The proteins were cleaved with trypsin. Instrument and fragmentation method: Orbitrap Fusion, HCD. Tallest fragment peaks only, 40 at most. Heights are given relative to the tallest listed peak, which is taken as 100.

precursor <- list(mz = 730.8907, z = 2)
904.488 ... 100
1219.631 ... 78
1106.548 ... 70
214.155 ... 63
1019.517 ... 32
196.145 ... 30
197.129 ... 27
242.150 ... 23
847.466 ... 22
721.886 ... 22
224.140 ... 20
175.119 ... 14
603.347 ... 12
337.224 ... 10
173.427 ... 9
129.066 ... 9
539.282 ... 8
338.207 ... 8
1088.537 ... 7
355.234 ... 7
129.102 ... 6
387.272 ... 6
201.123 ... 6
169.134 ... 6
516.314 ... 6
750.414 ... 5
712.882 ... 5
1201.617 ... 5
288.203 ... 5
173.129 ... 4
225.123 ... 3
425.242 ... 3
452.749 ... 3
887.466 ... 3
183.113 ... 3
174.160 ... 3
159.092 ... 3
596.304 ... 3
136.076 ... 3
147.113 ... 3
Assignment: QILSDGPFSEVLR (confidence 0.99)
Formula: C65H105N17O21 | Explained intensity: 84% | Measured neutral mass: 1459.767 Da
Marked peaks: 173.129 -> int. LS-CO; 175.119 -> y1; 183.113 -> int. LS-H2O; 201.123 -> int. LS; 214.155 -> a2; 224.140 -> b2-H2O; 225.123 -> b2-NH3; 242.150 -> b2; 288.203 -> y2; 337.224 -> b3-H2O; 338.207 -> b3-NH3; 355.234 -> b3; 387.272 -> y3; 425.242 -> b4-NH3; 452.749 -> y8 2+; 516.314 -> y4; 539.282 -> b5-H2O; 596.304 -> b6-H2O; 603.347 -> y5; 721.886 -> prec-H2O 2+; 750.414 -> y6; 847.466 -> y7; 887.466 -> y8-NH3; 904.488 -> y8; 1019.517 -> y9; 1088.537 -> y10-H2O; 1106.548 -> y10; 1201.617 -> y11-H2O; 1219.631 -> y11